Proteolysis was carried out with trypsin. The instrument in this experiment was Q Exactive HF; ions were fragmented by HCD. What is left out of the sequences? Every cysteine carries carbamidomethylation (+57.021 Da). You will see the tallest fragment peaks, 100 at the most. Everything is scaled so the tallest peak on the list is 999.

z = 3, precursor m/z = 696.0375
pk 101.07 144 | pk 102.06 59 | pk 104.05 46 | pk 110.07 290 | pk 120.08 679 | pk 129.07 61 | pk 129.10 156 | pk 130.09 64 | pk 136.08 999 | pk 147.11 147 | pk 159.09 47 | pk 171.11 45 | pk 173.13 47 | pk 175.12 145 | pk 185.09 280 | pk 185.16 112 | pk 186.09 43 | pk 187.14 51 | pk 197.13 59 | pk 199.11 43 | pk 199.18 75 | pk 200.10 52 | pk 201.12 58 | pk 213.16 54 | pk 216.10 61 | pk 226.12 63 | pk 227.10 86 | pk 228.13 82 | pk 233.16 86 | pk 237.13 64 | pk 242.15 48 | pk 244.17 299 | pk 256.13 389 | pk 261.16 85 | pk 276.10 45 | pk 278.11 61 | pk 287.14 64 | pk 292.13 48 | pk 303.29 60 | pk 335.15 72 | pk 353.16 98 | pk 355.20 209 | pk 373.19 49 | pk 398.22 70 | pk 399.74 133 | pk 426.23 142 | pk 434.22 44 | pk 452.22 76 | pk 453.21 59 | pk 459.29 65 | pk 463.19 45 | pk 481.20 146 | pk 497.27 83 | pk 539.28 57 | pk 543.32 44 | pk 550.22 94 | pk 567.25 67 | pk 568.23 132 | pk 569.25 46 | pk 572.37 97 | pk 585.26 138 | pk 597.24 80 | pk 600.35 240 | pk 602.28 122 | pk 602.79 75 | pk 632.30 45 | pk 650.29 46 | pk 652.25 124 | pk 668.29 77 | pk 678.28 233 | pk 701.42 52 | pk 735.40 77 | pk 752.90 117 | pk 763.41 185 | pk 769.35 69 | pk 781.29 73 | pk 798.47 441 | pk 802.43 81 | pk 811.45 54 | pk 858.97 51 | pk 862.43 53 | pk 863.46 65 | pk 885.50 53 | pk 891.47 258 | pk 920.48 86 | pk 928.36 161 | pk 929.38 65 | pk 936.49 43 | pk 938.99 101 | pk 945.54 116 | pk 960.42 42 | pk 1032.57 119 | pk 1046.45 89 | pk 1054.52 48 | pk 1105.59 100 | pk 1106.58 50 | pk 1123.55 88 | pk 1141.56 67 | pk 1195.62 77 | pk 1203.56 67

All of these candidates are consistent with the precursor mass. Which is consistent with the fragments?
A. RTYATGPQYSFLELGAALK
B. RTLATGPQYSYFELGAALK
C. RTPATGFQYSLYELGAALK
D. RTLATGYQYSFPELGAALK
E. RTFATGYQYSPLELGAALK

Candidate D. The counts of b and y ions that match are 4 for A, 6 for B, 4 for C, 15 for D and 4 for E.

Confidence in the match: confident
Peak identities:
imm Q 101.07
imm E 102.06
imm F 120.08
y1-H2O 129.10
y1-NH3 130.09
imm Y 136.08
y1 147.11
int(GAA) 200.10
int(LGA) 242.15
y8^2 399.74
y5 459.29
int(PELGAA) 539.28
b5 543.32
y6 572.37
b6 600.35
y7 701.42
b7 763.41
y8 798.47
b8 891.47
y9 945.54
y10 1032.57
b9 1054.52
b10-H2O 1123.55
b10 1141.56
y11 1195.62